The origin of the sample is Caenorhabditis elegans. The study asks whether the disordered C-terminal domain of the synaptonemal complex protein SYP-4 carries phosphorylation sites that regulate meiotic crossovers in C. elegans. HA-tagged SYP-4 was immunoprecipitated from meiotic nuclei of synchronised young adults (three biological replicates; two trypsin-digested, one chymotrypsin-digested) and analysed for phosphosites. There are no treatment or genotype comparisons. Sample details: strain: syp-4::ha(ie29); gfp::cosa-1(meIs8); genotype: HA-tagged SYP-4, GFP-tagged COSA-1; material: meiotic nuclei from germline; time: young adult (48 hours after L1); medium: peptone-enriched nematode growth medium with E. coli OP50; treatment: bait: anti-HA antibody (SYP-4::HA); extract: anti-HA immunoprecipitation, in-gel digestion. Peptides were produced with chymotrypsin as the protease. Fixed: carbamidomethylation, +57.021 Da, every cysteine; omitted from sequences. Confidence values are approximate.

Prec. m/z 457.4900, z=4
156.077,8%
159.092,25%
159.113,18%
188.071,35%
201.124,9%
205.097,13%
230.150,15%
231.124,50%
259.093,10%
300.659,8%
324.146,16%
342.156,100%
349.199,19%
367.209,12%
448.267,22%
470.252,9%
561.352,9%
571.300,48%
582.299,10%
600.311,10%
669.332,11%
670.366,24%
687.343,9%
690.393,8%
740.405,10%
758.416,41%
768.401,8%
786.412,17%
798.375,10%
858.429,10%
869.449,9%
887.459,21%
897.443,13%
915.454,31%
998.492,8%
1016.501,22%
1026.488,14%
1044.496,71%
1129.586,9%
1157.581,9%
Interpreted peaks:
| m/z | ion |
|---|---|
| 205.10 | y1 |
| 342.16 | y2 |
| 470.25 | y3 |
| 571.30 | y4 |
| 670.37 | y5 |
| 600.31 | b5 |
| 300.66 | b5²⁺ |
| 687.34 | b6 |
| 786.41 | b7 |
| 915.45 | b8 |
| 1044.50 | b9 |
| 1157.58 | b10 |
| 324.15 | y2-H2O |
| 869.45 | y14-H2O²⁺ |
| 582.30 | b5-H2O |
| 669.33 | b6-H2O |
| 768.40 | b7-H2O |
| 897.44 | b8-H2O |
| 1026.49 | b9-H2O |
| 758.42 | a7 |
| 887.46 | a8 |
| 1016.50 | a9 |
| 1129.59 | a10 |
| 201.12 | internal VT |
| 230.15 | internal TK |
| 259.09 | internal EE |
| 349.20 | internal TKH-H2O |
| 367.21 | internal TKH |
| 159.09 | imm W |
Likeliest peptide: ADRKESVEEIVTKHW [very strong, 99%]
Theoretical neutral mass: 1825.9323 Da | Precursor error: -0.7 ppm | Intensity explained: 76% | Bond coverage: 10 of 14 | From protein: phosphoglucomutase (alpha-D-glucose-1,6-bisphosphate-dependent) (pgm-1, Q21742) | Position in protein: 409-423 | Neutral mass: 1825.931 Da